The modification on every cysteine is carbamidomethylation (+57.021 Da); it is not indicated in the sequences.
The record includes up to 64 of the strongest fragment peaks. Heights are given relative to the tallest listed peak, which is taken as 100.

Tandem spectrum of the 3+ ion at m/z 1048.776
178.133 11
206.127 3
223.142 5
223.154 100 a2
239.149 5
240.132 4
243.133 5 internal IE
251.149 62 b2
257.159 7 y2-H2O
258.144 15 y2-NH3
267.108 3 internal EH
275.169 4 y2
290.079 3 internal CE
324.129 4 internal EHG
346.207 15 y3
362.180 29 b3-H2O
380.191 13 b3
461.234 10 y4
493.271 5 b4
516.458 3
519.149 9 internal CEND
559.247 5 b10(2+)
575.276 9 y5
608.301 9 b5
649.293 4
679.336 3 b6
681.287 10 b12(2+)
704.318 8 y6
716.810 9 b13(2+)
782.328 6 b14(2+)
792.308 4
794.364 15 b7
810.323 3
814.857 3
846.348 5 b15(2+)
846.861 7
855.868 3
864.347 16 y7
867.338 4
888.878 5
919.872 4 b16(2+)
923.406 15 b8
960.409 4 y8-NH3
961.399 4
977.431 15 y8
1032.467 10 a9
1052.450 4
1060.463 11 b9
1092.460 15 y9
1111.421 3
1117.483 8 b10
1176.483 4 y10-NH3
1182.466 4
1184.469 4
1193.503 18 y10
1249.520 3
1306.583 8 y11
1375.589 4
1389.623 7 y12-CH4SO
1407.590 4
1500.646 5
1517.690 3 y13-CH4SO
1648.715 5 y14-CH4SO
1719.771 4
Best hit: HIELDADEHGPM(+15.99)AMQM(+15.99)ITDLCENDAQK
Match confidence: highly likely
Runners-up: nothing close
Mods: oxidation on M12 and oxidation on M16; Share of listed intensity explained: 83%; Protein match: DUF3050 domain-containing protein (Fjoh_1289, A5FKE4); Position in protein: 201-227; Protein's organism: Flavobacterium johnsoniae

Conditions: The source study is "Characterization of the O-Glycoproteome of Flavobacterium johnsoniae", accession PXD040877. Sample: Flavobacterium johnsoniae UW101. Sample conditions: strain: UW101; material: soluble fraction; extract: SDS-PAGE gel bands, trypsin digest. The proteins had been digested by trypsin. Acquisition was done on Orbitrap Fusion Lumos.